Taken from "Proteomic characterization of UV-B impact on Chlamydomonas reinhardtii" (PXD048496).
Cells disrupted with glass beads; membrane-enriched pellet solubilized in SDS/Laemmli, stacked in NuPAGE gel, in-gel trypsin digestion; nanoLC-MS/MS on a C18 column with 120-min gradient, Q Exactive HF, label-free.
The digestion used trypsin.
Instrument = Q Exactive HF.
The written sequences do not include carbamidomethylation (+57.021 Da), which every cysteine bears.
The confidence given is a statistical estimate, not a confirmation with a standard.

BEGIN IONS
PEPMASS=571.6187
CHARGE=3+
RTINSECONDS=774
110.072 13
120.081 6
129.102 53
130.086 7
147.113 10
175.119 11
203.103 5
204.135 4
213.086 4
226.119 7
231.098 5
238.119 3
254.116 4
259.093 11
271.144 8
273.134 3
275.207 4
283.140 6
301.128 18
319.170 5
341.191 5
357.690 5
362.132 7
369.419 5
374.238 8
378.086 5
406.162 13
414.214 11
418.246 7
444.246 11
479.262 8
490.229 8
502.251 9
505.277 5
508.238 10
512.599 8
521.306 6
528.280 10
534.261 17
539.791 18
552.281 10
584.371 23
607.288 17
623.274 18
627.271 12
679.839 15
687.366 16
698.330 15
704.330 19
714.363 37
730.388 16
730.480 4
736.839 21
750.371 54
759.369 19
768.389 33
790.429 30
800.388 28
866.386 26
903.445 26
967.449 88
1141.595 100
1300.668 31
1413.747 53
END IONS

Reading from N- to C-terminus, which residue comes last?
K = lysine.

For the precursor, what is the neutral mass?
By the relation M = (m/z − 1.00728) × 3, M is 1711.834 Da.

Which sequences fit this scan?
IKEEFVTDKDDM(ox)VK 99%

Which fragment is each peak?
120.081 = immonium F, 129.102 = y1-H2O, 130.086 = y1-NH3, 147.113 = y1, 406.162 = internal-EEF, 444.246 = y4-CH4SO, 490.229 = y4-H2O, 508.238 = y4, 607.288 = y10²⁺, 623.274 = y5, 687.366 = y6-CH4SO, 800.388 = y13²⁺, 866.386 = y7, 903.445 = y8-CH4SO, 967.449 = y8

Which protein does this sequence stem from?
ATP-dependent Clp protease proteolytic subunit (CHLRE_12g500950v5, A8IJ60), residues 255 to 268.

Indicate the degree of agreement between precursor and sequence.
By calculation the m/z is 571.6186, which means an error of +0.2 ppm.